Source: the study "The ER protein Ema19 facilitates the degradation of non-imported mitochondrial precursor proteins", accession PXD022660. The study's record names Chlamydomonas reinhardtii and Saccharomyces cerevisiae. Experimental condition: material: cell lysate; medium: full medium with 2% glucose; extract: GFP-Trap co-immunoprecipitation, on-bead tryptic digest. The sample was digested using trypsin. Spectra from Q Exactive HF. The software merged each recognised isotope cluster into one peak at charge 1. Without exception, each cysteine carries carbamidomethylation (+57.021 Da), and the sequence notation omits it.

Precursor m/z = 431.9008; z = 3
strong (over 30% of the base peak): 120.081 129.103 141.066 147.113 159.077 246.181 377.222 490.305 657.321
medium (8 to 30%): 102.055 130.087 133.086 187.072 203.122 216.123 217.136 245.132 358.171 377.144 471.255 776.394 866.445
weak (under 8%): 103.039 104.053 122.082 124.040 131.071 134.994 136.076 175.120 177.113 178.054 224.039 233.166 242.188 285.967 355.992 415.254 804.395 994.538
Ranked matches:
1. GEIKNDFIMVK, probability 99%
Mods: none
Precursor error: +0.5 ppm
Matched intensity: 77%
Backbone bonds with an ion: 8 of 10
Protein match: Large ribosomal subunit protein uL3 (RPL3, P14126)
Position in protein: 315-325
Species: Saccharomyces cerevisiae
Order taken from the database: G1-E2, N5-D6
Labelled peaks: imm F 120.08, y1-H2O 129.10, y1 147.11, y3 377.22, a2 159.08, y2 246.18, b6 657.32, y4 490.31, y1-NH3 130.09, b2 187.07, internal-IM 245.13, y7 866.45, internal-IM-CO 217.14, a7 776.39, internal-IKND 471.26, internal-NDF 377.14, imm E 102.06, internal-KND 358.17, y8 994.54, internal-IK 242.19, imm M 104.05, b7 804.40